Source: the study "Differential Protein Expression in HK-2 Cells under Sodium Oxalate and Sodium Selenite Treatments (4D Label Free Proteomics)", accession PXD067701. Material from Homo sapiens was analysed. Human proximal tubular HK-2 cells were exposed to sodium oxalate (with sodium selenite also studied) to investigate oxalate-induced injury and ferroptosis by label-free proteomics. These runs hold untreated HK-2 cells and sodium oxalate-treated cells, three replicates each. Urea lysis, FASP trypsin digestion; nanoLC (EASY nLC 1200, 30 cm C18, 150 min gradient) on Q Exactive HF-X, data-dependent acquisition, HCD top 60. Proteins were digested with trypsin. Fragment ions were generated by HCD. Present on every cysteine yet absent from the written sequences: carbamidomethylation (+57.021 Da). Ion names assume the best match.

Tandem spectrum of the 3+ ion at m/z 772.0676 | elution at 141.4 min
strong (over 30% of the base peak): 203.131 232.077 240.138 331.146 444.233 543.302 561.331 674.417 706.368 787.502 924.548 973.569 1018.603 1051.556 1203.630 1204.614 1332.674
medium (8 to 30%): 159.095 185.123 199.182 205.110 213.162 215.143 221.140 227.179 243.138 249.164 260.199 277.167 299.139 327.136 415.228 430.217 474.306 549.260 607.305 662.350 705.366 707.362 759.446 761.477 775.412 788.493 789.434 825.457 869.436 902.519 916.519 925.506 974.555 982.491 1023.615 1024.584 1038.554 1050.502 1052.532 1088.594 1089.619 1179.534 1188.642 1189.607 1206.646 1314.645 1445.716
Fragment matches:
260.199 → y2 +LK
561.331 → y5 +SDV
674.417 → y6 +I
787.502 → y7 +I
973.569 → y9 +GE
1088.594 → y10 +D
1203.630 → y11 +D
1332.674 → y12 +E
232.077 → b2 +AC
331.146 → b3 +V
444.233 → b4 +I
543.302 → b5 +V
706.368 → b6 +Y
869.436 → b7 +Y
1314.645 → y12-H2O
199.182 → internal II-CO
213.162 → internal VI
215.143 → internal IE-CO
227.179 → internal II
243.138 → internal IE
327.136 → internal YY
Peptide: ACVIVYYIEDDGEIISDVLK
Conf.: confident
Molecular formula: C104H164N22O35S; Calculated monoisotopic mass: 2313.1450 Da; Explained intensity: 49%; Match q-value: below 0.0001; Measured neutral mass: 2313.181 Da; Residues whose order the peaks leave open: A1-C2, G12-E13, S16-V18, L19-K20